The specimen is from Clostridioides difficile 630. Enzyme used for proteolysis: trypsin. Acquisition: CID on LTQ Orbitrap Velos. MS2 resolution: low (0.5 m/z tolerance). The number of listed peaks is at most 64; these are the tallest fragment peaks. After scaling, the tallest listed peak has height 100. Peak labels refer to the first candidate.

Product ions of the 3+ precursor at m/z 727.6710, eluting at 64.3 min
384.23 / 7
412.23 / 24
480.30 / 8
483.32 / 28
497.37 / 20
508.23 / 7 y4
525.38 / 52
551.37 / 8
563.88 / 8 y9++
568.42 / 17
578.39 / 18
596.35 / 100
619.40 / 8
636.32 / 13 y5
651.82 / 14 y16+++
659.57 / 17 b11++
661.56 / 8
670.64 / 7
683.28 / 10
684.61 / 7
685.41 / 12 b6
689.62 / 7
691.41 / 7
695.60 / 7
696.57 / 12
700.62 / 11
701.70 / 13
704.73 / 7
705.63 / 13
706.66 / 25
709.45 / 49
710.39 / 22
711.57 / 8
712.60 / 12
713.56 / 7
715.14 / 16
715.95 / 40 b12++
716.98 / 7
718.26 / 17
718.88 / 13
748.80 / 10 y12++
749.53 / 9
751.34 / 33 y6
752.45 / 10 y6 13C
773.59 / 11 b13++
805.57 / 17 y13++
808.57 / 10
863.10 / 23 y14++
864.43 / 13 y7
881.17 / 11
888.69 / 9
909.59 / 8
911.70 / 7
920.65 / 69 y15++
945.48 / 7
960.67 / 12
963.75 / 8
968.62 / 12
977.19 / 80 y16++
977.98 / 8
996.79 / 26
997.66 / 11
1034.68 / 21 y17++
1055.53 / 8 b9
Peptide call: LDIDDIKIEDM(+15.99)IDQDM(+15.99)AR
Match confidence: confident
Modified residues: oxidation on M11 and oxidation on M16 | Formula: C89H149N23O36S2 | Precursor mass error: -3.0 ppm | Intensity explained: 36% | Protein match: Probable glycine dehydrogenase (decarboxylating) subunit 2 (gcvPB, Q186L4) | Protein positions: 24-41 | Species: Clostridioides difficile | Neutral mass: 2179.991 Da | Residues the ladder does not order: K7-E9, D10-M11, D15-R18